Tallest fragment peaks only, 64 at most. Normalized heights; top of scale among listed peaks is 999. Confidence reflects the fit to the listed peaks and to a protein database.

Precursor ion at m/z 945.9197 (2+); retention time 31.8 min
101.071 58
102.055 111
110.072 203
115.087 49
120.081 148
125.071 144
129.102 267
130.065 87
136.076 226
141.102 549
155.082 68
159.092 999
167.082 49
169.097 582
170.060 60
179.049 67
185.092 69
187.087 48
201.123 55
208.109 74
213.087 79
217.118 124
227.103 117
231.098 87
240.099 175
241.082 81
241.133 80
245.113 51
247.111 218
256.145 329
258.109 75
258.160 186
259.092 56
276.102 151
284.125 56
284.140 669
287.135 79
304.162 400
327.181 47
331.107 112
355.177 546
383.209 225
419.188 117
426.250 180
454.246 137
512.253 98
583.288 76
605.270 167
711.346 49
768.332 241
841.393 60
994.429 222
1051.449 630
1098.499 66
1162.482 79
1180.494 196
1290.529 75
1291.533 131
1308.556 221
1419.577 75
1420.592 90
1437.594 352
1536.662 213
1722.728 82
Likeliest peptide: APWVEQEGPEYWDRE 99%
Modifications: none; Precursor mass error: +1.5 ppm; Explained intensity: 77%; Cleavages seen: 11 of 14; Protein's organism: Homo sapiens; Neutral mass: 1889.825 Da
Marked peaks: imm(Q) 101.071 | imm(E) 102.055 | imm(Y) 136.076 | a2 141.102 | internal GP 155.082 | imm(W) 159.092 | b2 169.097 | internal PE 227.103 | internal EQ-H2O 240.099 | internal PW-CO 256.145 | internal EQ 258.109 | internal EGP 284.125 | internal PW 284.140 | y2-NH3 287.135 | y2 304.162 | a3 327.181 | b3 355.177 | internal PWV 383.209 | y3 419.188 | a4 426.250 | b4 454.246 | internal PWVE 512.253 | b5 583.288 | y4 605.270 | b6 711.346 | y5 768.332 | y7 994.429 | y8 1051.449 | y9-H2O 1162.482 | y9 1180.494 | y10-H2O 1290.529 | y10-NH3 1291.533 | y10 1308.556 | y11-H2O 1419.577 | y11-H2O isotope 1420.592 | y11 1437.594 | y12 1536.662 | y13 1722.728

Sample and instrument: The sample is from Homo sapiens. Sample details: strain: EBV-transformed B-lymphoblastoid cell line; material: cells; medium: RPMI with 10% fetal calf serum; extract: HLA-DQ bound peptides, anti-DQ affinity purification and acid elution; method: nano-LC C18, Q Exactive data-dependent acquisition, positive mode. Note that fragmentation was by HCD.